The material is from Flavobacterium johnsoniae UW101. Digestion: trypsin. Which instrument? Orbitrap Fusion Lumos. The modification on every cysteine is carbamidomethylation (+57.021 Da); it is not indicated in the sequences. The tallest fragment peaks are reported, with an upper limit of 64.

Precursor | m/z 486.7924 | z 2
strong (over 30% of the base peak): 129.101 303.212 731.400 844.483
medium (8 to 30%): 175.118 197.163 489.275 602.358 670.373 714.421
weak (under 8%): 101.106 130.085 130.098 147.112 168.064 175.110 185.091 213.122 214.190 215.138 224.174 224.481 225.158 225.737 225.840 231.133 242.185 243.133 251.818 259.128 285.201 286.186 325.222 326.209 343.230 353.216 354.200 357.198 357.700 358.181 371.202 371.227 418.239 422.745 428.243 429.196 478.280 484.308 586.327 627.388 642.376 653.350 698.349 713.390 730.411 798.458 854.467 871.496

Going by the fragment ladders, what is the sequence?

The precursor ion (m/z 486.7924, charge 2+) has a neutral mass of 971.570 Da.

y series, C-terminal end first, starting from the mass of water plus a proton (19.018):
y1 175.118: +156.100 = R
y2 303.212: +128.094 = K
y3 418.239: +115.027 = D
y4 489.275: +71.036 = A
y5 602.358: +113.083 = L/I
y6 731.400: +129.042 = E
y7 844.483: +113.083 = L/I
Final y -> MH+: 128.09 = K

b ions: N-terminus first, starting mass one proton (1.007):
b2 242.185: +241.178 = a gap that fits K + L/I (order open)
b3 371.227: +129.042 = E
b4 484.308: +113.081 = L/I
b(n) 670.373: +186.065 = a gap that fits W, or A + D, or E + G (order open)
Last b ion to MH+ minus water: 284.19 = a gap that fits K + R (order open)

Spectrum assigned to KIEIADKR (calc. 971.576 Da). These steps cannot tell L from I.

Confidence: very strong
Ions assigned:
* 175.118 = y1
* 303.212 = y2
* 418.239 = y3
* 489.275 = y4
* 602.358 = y5
* 731.400 = y6
* 844.483 = y7
* 422.745 = y7²⁺
* 242.185 = b2
* 371.227 = b3
* 484.308 = b4
* 670.373 = b6
* 285.201 = y2-H2O
* 286.186 = y2-NH3
* 713.390 = y6-H2O
* 357.198 = y6-H2O²⁺
* 224.174 = b2-H2O
* 225.158 = b2-NH3
* 353.216 = b3-H2O
* 354.200 = b3-NH3
* 653.350 = b6-NH3
* 101.106 = a1
* 214.190 = a2
* 343.230 = a3
* 642.376 = a6
* 478.280 = p-NH3²⁺
* 215.138 = int. IE-CO
* 243.133 = int. IE
* 429.196 = int. EIAD